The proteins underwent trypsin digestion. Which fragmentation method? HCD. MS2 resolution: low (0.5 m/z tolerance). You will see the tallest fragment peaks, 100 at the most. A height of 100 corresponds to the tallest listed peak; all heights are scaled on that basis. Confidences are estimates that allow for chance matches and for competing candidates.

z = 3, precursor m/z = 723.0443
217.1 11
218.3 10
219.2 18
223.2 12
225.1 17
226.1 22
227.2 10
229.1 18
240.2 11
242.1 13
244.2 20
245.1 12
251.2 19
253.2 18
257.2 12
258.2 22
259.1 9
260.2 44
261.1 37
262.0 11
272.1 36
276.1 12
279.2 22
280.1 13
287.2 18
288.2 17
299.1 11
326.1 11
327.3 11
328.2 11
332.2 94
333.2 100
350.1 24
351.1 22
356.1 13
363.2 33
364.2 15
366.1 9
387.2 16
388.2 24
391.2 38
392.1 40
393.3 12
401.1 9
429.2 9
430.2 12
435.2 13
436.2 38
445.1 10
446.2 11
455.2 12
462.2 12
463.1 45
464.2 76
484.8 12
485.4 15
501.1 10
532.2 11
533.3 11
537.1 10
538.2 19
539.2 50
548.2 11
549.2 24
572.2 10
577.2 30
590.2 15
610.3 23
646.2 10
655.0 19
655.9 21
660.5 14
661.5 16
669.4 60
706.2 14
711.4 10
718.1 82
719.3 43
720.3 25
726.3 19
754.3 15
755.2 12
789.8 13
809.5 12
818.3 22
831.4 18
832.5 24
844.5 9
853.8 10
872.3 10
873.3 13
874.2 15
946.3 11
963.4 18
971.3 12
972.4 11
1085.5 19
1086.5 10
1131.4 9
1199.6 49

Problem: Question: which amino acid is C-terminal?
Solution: It is lysine (K).

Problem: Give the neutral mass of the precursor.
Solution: It comes to 2166.111 Da, via (m/z − 1.00728) × 3.

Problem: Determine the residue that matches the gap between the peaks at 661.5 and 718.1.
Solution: The gap comes to 56.6. The residue that fits is glycine (G), residue mass 57.0.

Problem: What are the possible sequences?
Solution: ENPVRFEVIDHIGAGAVSEK - 99%

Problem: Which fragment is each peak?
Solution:
mz,ion
226.1,b2-18
244.2,b2
276.1,y2
363.2,y3
462.2,y4
484.8,y10^2+
533.3,y5
590.2,y6
661.5,y7
718.1,y8
719.3,y8 iso1
831.4,y9
872.3,b7
1199.6,b10

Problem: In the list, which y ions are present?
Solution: y2, y3, y4, y5, y6, y7, y8, y9 and y10.

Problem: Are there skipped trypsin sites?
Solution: Cleavage was missed after R5, for a total of 1.

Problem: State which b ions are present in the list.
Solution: b2, b7 and b10.